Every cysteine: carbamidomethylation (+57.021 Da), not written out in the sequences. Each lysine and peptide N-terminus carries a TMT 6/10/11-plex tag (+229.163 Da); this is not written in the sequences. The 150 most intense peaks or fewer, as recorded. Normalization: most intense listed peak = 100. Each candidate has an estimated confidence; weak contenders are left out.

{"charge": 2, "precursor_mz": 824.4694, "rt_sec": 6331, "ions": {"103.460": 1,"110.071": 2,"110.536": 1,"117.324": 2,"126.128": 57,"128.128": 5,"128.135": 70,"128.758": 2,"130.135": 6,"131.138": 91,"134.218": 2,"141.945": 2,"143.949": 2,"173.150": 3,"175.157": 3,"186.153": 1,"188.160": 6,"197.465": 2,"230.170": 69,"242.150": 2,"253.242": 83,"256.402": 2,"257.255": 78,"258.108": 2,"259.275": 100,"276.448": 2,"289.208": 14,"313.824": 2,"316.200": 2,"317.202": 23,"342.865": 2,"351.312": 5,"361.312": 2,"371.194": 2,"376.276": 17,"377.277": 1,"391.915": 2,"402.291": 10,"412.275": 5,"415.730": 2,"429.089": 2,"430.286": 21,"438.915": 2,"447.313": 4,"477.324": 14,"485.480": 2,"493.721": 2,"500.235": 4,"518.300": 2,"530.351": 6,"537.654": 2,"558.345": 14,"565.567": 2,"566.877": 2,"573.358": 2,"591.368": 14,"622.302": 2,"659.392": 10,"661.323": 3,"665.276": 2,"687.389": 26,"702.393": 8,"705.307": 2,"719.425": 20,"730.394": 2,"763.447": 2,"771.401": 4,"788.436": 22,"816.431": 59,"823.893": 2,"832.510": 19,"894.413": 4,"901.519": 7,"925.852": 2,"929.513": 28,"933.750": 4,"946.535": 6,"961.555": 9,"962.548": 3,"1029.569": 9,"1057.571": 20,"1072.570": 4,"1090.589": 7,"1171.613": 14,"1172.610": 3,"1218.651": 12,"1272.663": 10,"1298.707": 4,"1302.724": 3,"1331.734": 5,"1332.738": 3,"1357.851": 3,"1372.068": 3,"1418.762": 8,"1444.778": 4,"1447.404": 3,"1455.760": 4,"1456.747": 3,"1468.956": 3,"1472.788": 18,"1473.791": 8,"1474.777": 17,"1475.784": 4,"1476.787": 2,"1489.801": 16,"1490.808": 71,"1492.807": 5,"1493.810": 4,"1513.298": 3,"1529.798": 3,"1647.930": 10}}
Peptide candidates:
#1 SLQEELQNTK | secure
Chemical formula: C65[13C]8H124N16[15N]2O24
Precursor mass error: -0.2 ppm
Matched intensity: 56%
Bonds covered: 9 of 9
Measured neutral mass: 1646.924 Da
Order not shown by the fragments: none
Ions assigned:
ion	m/z
reporter	126.128
reporter	128.128
reporter	128.135
reporter	130.135
reporter	131.138
intact tag	230.170
a(1)	289.208
b(1)	317.202
int. LQE	371.194
y(1)	376.276
y(1) isotope	377.277
a(2)	402.291
b(2)-18	412.275
b(2)	430.286
y(2)	477.324
int. LQEE	500.235
a(3)	530.351
b(3)	558.345
y(3)-18	573.358
y(3)	591.368
a(4)	659.392
b(4)	687.389
y(4)-17	702.393
y(4)	719.425
a(5)	788.436
b(5)	816.431
y(5)	832.510
a(6)	901.519
b(6)	929.513
y(6)	961.555
b(7)	1057.571
y(7)	1090.589
b(8)	1171.613
b(8) isotope	1172.610
y(8)	1218.651
b(9)	1272.663
y(9)	1331.734
y(9) isotope	1332.738
prec	1647.930

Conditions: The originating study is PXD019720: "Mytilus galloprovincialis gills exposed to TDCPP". Biological source: Mytilus galloprovincialis. Experimental condition: run type: fraction series; material: gills; mixed conditions: control, solvent control (acetone) and TDCPP 10 µg/L at 7 and 28 days; extract: high pH reversed-phase peptide fraction; fraction: fraction 3. Enzymatic digestion was performed using trypsin. Recorded on LTQ Orbitrap Elite.